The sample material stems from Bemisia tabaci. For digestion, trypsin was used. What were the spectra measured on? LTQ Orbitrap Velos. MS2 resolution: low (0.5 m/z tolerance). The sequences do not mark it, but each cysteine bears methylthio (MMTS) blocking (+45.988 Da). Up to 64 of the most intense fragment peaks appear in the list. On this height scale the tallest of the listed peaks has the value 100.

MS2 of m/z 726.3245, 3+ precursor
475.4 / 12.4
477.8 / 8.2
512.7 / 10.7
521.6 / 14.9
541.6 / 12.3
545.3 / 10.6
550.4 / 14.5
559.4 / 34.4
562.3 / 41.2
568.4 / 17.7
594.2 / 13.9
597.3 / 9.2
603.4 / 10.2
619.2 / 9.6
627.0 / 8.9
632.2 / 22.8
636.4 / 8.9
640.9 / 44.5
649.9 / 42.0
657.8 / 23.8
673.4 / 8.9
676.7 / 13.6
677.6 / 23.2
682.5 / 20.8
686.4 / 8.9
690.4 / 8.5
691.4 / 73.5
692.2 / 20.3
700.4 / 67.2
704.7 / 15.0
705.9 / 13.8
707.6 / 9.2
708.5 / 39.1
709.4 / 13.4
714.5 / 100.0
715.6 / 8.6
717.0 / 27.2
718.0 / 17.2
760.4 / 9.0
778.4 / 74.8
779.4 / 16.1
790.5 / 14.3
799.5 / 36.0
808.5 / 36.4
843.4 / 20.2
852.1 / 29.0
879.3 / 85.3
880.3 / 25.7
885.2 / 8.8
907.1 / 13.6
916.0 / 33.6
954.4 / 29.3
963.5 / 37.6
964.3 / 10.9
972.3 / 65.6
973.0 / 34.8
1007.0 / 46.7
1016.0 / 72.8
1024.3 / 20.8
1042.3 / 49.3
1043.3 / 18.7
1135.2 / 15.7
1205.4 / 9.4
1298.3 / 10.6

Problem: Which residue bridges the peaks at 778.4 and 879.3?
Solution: The spacing of 100.9 matches threonine (T), whose residue mass is 101.0.

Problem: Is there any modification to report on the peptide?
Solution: No, there is none to report.

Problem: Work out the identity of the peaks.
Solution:
y_4: 475.4
y_5 +S: 562.3
y_7 +SE: 778.4
y_8 +T: 879.3
y_9 +Y: 1042.3
y_10 +Y: 1205.4
y_10^2: 603.4
y_12^2 +SS: 690.4
b_6: 597.3
b_9 +SNS: 885.2
b_11^2 +SY: 568.4
b_12^2 +Y: 649.9
b_13^2 +T: 700.4
b_15^2 +SE: 808.5
b_16^2 +S: 852.1
b_17^2 +Q: 916.0
b_19^2 +LS: 1016.0
b_10-H2O^2: 477.8
b_11-H2O^2: 559.4
b_18-H2O^2: 963.5
b_19-H2O^2: 1007.0
y_6 or b_13-H2O^2: 691.4
b_10 or b_18^2: 972.3
y_7+i: 779.4
y_8+i: 880.3
y_9+i: 1043.3

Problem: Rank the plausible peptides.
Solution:
#1 TSHAAESNSSYYTSESQLSK (99%)

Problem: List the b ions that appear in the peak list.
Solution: b6, b9, b11, b12, b13, b15, b16, b17 and b19.

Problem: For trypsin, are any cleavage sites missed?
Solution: Missed cleavages: none.

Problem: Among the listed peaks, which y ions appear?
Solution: y4, y5, y7, y8, y9, y10 and y12.

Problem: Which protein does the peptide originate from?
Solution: PDZ domain-containing protein (BEMITA_LOCUS6647, A0A9P0A9I9), residues 192 to 211.